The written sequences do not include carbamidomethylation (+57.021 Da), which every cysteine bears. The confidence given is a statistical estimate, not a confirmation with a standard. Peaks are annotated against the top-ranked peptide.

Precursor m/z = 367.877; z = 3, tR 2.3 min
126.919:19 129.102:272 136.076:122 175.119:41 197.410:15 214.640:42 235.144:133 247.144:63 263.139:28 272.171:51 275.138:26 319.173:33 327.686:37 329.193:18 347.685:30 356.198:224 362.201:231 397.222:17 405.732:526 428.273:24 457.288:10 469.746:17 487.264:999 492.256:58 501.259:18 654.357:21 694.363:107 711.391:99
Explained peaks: 175.119 [y1], 272.171 [y2], 428.273 [y3], 214.640 [y3^2], 327.686 [y5^2], 711.391 [y6], 356.198 [y6^2], 405.732 [y7^2], 487.264 [y8^2], 319.173 [y5-NH3^2], 694.363 [y6-NH3], 347.685 [y6-NH3^2], 397.222 [y7-NH3^2], 275.138 [b2-NH3], 362.201 [parent-NH3^3], 235.144 [YV-CO internal], 263.139 [YV internal], 136.076 [Imm-Y]
Plausible peptides:
1) KYVGPERPR	confident
Modified residues: none
Monoisotopic mass: 1100.6091 Da
Backbone bonds with an ion: 7 of 8
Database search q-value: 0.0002
Protein's organism: Stylophora pistillata
Precursor neutral mass: 1100.609 Da

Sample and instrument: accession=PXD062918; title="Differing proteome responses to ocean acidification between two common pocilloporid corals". Organism(s): Stylophora pistillata. Recorded for this sample: material: whole body tissue; treatment: seawater pCO2 ~940 ppm; time: 62 days; medium: seawater at 28 C; method: Q Exactive HF, label-free. Digestion protease: trypsin. Fragmented by HCD.